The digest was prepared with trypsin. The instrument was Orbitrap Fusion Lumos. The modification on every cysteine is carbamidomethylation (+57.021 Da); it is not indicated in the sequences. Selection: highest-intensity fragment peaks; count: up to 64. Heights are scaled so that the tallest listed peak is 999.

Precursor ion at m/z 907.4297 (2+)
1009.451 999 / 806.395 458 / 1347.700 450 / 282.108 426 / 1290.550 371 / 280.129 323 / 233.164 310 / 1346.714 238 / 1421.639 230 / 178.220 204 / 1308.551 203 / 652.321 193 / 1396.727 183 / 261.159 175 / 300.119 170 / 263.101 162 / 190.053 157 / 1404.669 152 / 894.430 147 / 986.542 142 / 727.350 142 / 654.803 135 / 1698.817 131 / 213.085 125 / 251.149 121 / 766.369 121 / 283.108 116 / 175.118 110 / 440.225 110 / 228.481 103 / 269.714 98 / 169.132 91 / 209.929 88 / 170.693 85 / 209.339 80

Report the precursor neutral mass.
1812.845 Da, found by subtracting 1.00728 from the m/z and multiplying the difference by 2.

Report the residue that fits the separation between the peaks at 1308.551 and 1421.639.
Here the gap is 113.088, a match for leucine or isoleucine (L/I) with its residue mass of 113.084.

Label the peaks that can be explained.
mz,ion
280.13,y2 +FN
251.15,b2 +HI
652.32,b6
766.37,b7 +N
894.43,b8 +Q
1009.45,b9 +D
1308.55,b12 +PDS
1421.64,b13 +I
263.10,y2-NH3
1290.55,b12-H2O
282.11,int(PDS-H2O)
300.12,int(PDS)

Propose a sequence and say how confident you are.
HIAQMANQDPDSILFN 0.99

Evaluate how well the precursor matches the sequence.
With a calculated m/z of 907.4305, the error comes to -0.9 ppm.

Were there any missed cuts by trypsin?
None.